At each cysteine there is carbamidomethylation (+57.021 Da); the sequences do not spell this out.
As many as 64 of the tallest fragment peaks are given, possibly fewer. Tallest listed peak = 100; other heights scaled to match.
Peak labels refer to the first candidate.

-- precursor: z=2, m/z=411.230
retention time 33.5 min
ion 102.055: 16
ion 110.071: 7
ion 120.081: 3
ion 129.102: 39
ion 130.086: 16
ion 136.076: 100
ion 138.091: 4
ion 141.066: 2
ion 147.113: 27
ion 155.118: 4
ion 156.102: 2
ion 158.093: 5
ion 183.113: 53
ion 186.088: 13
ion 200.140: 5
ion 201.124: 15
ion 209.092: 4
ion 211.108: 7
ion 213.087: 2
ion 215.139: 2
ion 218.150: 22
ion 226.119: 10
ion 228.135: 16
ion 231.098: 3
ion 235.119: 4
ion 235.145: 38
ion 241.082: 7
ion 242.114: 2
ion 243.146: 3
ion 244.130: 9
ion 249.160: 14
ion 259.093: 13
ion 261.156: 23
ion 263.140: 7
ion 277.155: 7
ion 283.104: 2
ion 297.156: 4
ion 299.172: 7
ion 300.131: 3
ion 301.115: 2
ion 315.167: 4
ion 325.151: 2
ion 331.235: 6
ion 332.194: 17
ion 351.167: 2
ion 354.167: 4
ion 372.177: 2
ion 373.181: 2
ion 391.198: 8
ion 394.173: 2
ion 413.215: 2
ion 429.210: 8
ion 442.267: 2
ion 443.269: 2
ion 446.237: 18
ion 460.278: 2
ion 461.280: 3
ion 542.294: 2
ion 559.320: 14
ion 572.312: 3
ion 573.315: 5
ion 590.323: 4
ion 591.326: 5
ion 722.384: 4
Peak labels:
129.102,y1-H2O
130.086,y1-NH3
136.076,imm Y
147.113,y1
158.093,internal NA-CO
186.088,internal NA
200.140,internal IN-CO
228.135,internal IN
235.145,a2
243.146,y2-H2O
244.130,y2-NH3
249.160,internal YI-CO
261.156,y2
263.140,b2
277.155,internal YI
299.172,internal INA
300.131,internal NAN
315.167,y3-NH3
332.194,y3
391.198,internal YIN
413.215,internal INAN
429.210,y4-NH3
446.237,y4
542.294,y5-NH3
559.320,y5
722.384,y6
Best match: VYINANK (0.99)
Mods: none; Formula: C37H60N10O11; Theoretical neutral mass: 820.4443 Da; Intensity explained: 63%; Bonds covered: 6 of 6; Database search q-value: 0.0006; Source protein: Outer membrane autotransporter barrel domain protein (HMPREF0397_0489, D5RBA4); Order not shown by the fragments: none

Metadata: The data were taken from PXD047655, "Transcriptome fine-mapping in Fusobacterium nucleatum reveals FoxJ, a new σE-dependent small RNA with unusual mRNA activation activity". Source species: Fusobacterium nucleatum subsp. nucleatum ATCC 23726. Conditions of this sample: strain: ATCC 23726; material: cells; genome: NZ_CP028109.1. Cleavage enzyme: trypsin. Note that the data were acquired on Orbitrap Fusion with HCD fragmentation.